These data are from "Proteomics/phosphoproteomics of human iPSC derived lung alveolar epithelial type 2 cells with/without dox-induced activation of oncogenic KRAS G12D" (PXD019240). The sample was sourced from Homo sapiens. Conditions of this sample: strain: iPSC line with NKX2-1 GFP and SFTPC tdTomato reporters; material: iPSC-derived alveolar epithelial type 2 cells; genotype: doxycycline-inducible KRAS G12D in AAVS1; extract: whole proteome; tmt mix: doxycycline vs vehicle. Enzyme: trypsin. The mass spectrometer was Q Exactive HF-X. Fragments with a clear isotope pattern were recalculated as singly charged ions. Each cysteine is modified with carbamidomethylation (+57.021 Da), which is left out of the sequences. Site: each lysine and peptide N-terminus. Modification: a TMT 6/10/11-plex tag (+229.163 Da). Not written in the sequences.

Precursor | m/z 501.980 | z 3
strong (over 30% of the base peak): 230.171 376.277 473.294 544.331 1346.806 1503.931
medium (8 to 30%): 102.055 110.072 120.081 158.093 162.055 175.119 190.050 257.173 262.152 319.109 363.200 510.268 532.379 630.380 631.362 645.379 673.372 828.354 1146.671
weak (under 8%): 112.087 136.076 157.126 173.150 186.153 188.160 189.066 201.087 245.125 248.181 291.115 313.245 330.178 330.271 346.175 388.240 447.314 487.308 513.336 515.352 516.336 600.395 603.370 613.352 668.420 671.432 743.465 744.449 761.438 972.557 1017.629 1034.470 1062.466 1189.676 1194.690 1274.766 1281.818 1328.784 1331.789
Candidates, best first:
1. GTVGSILDRK	99%
Modified residues: only the fixed ones; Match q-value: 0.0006; Source protein: ATP-binding cassette sub-family E member 1 (ABCE1, P61221); Position in protein: 182-191; Stretches of unproven order: G1-T2, L7-D8
Fragment ions: 376.277 -> y1, 532.379 -> y2, 1017.629 -> y7, 388.240 -> b2, 487.308 -> b3, 544.331 -> b4, 631.362 -> b5, 744.449 -> b6, 972.557 -> b8, 515.352 -> y2-17, 630.380 -> y3-17, 743.465 -> y4-17, 613.352 -> b5-18, 516.336 -> a4, 603.370 -> a5, 1503.931 -> precursor, 112.087 -> imm. R-17, 230.171 -> intact tag